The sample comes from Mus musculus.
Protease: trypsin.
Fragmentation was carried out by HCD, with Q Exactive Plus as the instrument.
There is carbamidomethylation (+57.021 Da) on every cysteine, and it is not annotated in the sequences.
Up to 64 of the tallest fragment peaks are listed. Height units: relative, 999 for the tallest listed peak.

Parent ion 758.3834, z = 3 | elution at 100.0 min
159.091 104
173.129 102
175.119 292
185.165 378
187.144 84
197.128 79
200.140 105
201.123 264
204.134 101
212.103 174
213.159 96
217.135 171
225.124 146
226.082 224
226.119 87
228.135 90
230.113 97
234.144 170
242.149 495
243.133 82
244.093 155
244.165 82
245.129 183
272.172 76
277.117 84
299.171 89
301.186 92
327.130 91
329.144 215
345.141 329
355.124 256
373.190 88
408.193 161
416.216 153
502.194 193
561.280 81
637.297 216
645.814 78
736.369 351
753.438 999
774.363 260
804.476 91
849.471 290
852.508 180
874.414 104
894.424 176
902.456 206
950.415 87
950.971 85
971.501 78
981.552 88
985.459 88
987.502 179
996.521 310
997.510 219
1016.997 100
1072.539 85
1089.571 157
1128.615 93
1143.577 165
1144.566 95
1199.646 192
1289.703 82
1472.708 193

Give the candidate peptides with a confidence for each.
IQMLDDTQEAFEVPQRAPGK
Assignment confidence: high

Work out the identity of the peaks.
204.134 -> y2, 225.124 -> b2-NH3, 226.119 -> internal APG, 242.149 -> b2, 301.186 -> y3, 327.130 -> internal DTQ-H2O, 329.144 -> internal QEA, 345.141 -> internal DTQ, 373.190 -> b3, 753.438 -> y7, 852.508 -> y8, 894.424 -> y16^2, 950.971 -> y17^2, 981.552 -> y9, 1128.615 -> y10, 1199.646 -> y11
Further peaks fit a co-eluting peptide: ENEFFIVTQTCK, 2+, precursor 758.36. Ions: 244.093 -> b2, 408.193 -> y3, 637.297 -> y5, 736.369 -> y6, 996.521 -> y8, 1143.577 -> y9